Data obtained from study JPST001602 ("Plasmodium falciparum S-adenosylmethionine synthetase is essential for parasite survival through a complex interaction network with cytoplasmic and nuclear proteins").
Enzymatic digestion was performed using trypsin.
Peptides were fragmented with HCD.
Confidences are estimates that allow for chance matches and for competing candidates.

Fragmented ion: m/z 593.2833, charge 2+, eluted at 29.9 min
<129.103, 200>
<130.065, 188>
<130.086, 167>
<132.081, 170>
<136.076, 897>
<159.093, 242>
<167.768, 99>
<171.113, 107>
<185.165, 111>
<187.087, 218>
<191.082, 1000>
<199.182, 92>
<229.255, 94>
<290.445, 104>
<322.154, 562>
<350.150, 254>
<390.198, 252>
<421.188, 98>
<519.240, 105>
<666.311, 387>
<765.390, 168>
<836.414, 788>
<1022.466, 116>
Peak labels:
390.198	y3 +NEK
519.240	y4 +E
666.311	y5 +F
836.414	y7 +AV
350.150	b2 +YW
421.188	b3 +A
129.103	y1-H2O
130.086	y1-NH3
322.154	a2
171.113	int(AV)
136.076	Imm-Y
159.093	Imm-W
Ranking:
  YWAVFENEK: 0.99
Chemical formula: C57H76N12O16 | Calculated monoisotopic mass: 1184.5502 Da | Precursor error: +1.5 ppm | Bonds covered: 5 of 8 | Measured neutral mass: 1184.552 Da | Residues whose order the peaks leave open: Y1-W2, N7-K9